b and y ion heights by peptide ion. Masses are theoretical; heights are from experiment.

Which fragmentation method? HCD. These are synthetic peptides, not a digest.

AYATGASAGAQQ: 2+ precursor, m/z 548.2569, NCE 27
147.076/999[y1]  235.108/420[b2]  275.135/212[y2]  306.145/190[b3]  346.172/36[y3]  403.194/103[y4]  407.193/99[b4]  464.214/72[b5]  474.231/122[y5]  535.251/134[b6]
561.263/221[y6]  622.283/57[b7]  632.300/28[y7]  689.321/87[y8]  693.320/57[b8]  750.342/128[b9]  790.369/92[y9]  821.379/107[b10]  861.406/85[y10]  949.437/139[b11]

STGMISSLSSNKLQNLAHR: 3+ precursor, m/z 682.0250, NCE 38
175.119/682[y1]  189.087/240[b2]  246.108/805[b3]  312.178/317[y2]  377.149/272[b4]  383.215/423[y3]  426.246/26[y7++]  490.233/64[b5]  490.293/134[y8++]  496.299/186[y4]
547.315/85[y9++]  590.831/112[y10++]  610.342/450[y5]  634.347/298[y11++]  690.889/151[y12++]  734.405/240[y13++]  738.401/960[y6]  777.921/527[y14++]  834.463/398[y15++]  851.485/999[y7]
928.494/149[y17++]  979.580/295[y8]  1093.623/221[y9]  1180.655/318[y10]  1267.687/395[y11]  1380.771/80[y12]  1467.803/24[y13]  1554.835/34[y14]

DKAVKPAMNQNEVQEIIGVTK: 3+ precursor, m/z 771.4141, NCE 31
147.113/330[y1]  244.129/349[b2]  248.160/627[y2]  315.166/286[b3]  347.229/114[y3]  404.250/999[y4]  414.235/490[b4]  517.334/588[y5]  542.330/170[b5]  599.306/210[b11++]
630.419/251[y6]  663.827/256[b12++]  710.420/80[b7]  713.361/143[b13++]  759.461/426[y7]  885.956/156[y16++]  887.520/664[y8]  898.454/83[b16++]  950.004/101[y17++]  955.503/211[b9]
986.588/604[y9]  1035.057/131[y19++]  1083.562/148[b10]  1083.565/148[b20++]  1115.631/238[y10]  1229.674/293[y11]  1326.647/110[b12]

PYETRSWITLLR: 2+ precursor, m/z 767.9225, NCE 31
175.119/549[y1]  261.123/139[b2]  288.203/42[y2]  390.166/92[b3]  401.287/42[y3]  460.717/28[b7++]  491.214/28[b4]  502.335/70[y4]  517.259/55[b8++]  522.819/23[y8++]
567.783/132[b9++]  573.343/999[y9++]  615.419/51[y5]  624.325/66[b10++]  637.864/55[y10++]  647.315/96[b5]  680.867/26[b11++]  719.396/55[y11++]  734.347/27[b6]  801.498/80[y6]
888.530/197[y7]  920.426/37[b7]  1033.510/72[b8]  1134.558/80[b9]  1247.642/111[b10]  1274.722/11[y10]  1360.726/221[b11]

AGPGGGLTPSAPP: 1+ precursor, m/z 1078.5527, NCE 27
213.123/223[y2]  468.245/339[y5]  510.267/79[b7]  569.293/71[y6]  611.315/414[b8]  795.400/91[b10]  866.437/999[b11]  950.494/145[y11]

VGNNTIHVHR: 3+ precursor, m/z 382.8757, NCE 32
157.097/80[b2]  175.119/862[y1]  274.656/243[y4++]  312.178/542[y2]  411.246/625[y3]  524.276/207[y9++]  548.305/999[y4]  661.389/415[y5]  762.437/233[y6]  876.480/149[y7]

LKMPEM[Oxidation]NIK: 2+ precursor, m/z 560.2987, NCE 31
147.113/126[y1]  242.186/575[b2]  260.197/41[y2]  373.227/426[b3]  374.189/38[y6++]  374.240/129[y3]  439.709/39[y7++]  503.757/150[y8++]  521.275/75[y4]  650.318/34[y5]
747.371/999[y6]  860.400/70[b7]  878.411/583[y7]

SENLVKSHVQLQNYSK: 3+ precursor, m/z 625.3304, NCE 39
147.113/999[y1]  199.108/141[y3++]  217.082/678[b2]  234.145/382[y2]  331.125/417[b3]  336.190/180[b6++]  397.208/179[y3]  444.209/124[b4]  511.251/198[y4]  558.793/81[y9++]
561.799/102[b10++]  602.309/85[y10++]  639.310/100[y5]  666.357/113[y11++]  715.891/93[y12++]  752.394/201[y6]  864.439/75[b15++]  880.452/203[y7]  895.463/83[b8]  979.521/118[y8]
1116.580/70[y9]  1203.612/102[y10]

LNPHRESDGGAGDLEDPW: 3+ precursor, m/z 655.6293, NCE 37
205.097/183[y1]  228.134/146[b2]  302.150/999[y2]  325.187/102[b3]  417.177/75[y3]  462.246/22[b4]  567.768/26[b11++]  596.279/23[b12++]  618.347/22[b5]  653.792/254[b13++]
710.334/21[b14++]  834.422/19[b7]  949.449/78[b8]  1063.492/23[b10]  1191.550/22[b12]  1306.577/132[b13]

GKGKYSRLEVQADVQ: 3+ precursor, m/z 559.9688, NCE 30
147.076/680[y1]  186.124/67[b2]  243.145/4[b3]  246.145/92[y2]  361.172/3[y3]  371.240/18[b4]  432.209/3[y4]  445.764/2[b8++]  510.285/28[b9++]  529.285/7[y9++]
534.303/8[b5]  559.819/69[b10++]  621.336/3[b6]  623.849/162[b11++]  654.333/3[y11++]  659.367/113[b12++]  716.881/999[b13++]  766.415/380[b14++]  777.437/5[b7]  890.521/6[b8]
1019.563/16[b9]  1118.632/16[b10]  1246.690/3[b11]  1432.754/16[b13]

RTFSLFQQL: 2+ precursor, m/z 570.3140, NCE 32
132.102/95[y1]  258.156/17[b2]  260.160/117[y2]  303.174/5[b5++]  376.708/45[b6++]  388.219/11[y3]  405.224/30[b3]  440.737/10[b7++]  492.257/125[b4]  504.767/37[b8++]
535.287/8[y4]  605.341/999[b5]  752.409/788[b6]  880.468/547[b7]  1008.526/101[b8]

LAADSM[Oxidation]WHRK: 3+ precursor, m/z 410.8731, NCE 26
147.113/73[y1]  185.128/151[b2]  303.214/42[y2]  430.713/188[y6++]  440.273/35[y3]  523.745/999[y8++]  559.264/896[y9++]  626.352/30[y4]

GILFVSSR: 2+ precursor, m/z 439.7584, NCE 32
171.113/311[b2]  175.119/145[y1]  262.151/64[y2]  284.197/164[b3]  349.183/349[y3]  448.251/771[y4]  595.320/999[y5]  708.404/766[y6]